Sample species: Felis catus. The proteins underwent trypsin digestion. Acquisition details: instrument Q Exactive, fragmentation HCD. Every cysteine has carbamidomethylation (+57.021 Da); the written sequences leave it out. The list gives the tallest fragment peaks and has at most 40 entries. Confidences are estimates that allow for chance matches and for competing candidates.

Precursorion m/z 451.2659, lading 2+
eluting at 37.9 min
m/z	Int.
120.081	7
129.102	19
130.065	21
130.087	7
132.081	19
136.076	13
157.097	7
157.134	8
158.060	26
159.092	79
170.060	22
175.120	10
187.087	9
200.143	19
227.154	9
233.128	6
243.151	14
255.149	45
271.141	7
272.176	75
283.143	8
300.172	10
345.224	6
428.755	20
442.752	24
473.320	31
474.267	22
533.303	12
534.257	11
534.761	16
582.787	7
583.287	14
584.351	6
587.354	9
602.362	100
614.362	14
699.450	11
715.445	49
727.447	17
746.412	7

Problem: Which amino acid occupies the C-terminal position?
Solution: Lysine, symbol K.

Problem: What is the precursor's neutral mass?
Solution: 900.517 Da, calculated as (m/z − 1.00728) × 2.

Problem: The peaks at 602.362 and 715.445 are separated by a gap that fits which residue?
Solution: Between the peaks lies a gap of 113.083, matching leucine or isoleucine (L/I), for which the residue mass is 113.084.

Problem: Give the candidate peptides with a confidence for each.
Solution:
1) WLEGIRK (high)

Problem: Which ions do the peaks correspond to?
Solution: y1-H2O (129.102), y1-NH3 (130.087), immonium W (159.092), a2 (272.176), b2 (300.172), precursor-NH3 2+ (442.752), y4 (473.320), y5-H2O (584.351), y5 (602.362), y6 (715.445)

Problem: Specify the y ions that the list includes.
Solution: y4, y5 and y6.